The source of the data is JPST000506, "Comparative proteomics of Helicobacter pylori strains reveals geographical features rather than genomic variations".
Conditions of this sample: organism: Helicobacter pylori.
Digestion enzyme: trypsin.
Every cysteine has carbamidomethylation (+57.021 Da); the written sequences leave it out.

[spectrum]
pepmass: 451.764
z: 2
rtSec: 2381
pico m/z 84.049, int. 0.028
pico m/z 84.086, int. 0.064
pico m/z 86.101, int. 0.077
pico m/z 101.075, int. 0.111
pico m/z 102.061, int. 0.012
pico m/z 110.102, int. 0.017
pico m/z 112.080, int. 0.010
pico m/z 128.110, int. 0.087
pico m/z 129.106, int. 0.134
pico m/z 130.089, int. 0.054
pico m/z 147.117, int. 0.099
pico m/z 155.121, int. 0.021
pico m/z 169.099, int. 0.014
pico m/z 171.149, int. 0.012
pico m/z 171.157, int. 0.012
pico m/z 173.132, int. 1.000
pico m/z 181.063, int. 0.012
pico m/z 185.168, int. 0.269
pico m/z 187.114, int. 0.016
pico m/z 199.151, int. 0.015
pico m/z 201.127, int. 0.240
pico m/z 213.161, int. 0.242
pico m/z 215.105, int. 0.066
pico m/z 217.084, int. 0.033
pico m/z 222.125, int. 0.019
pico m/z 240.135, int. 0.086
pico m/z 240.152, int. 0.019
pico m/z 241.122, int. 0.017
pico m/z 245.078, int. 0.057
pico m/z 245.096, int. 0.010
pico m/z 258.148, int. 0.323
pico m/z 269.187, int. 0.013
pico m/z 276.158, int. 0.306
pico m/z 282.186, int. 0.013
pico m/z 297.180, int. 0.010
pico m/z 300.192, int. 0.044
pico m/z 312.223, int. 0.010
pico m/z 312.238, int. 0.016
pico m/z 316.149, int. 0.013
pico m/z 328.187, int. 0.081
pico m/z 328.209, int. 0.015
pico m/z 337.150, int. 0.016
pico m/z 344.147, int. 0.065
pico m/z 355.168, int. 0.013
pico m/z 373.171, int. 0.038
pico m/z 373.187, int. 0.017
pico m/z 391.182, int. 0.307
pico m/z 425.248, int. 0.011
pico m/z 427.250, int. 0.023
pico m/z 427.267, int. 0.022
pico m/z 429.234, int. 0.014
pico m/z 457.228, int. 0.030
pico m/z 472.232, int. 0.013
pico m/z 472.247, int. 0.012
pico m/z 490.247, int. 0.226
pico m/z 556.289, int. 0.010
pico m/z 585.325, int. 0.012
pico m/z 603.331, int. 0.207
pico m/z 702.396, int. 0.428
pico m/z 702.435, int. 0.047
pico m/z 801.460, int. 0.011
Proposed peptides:
* TVVLVDEK	very high
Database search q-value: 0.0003
Observed mass: 901.513 Da
Residues the ladder does not order: E7-K8
Explained peaks:
b_2+ 201.127
internal VL 213.161
internal DE 245.078
y_2-H2O+ 258.148
y_2+ 276.158
b_3-H2O+ 282.186
b_3+ 300.192
internal LVD 328.187
y_3-H2O+ 373.171
y_3+ 391.182
internal VLVD 427.250
internal LVDE 457.228
y_4-H2O+ 472.247
y_4+ 490.247
y_5-H2O+ 585.325
y_5+ 603.331
y_6+ 702.396
y_7+ 801.460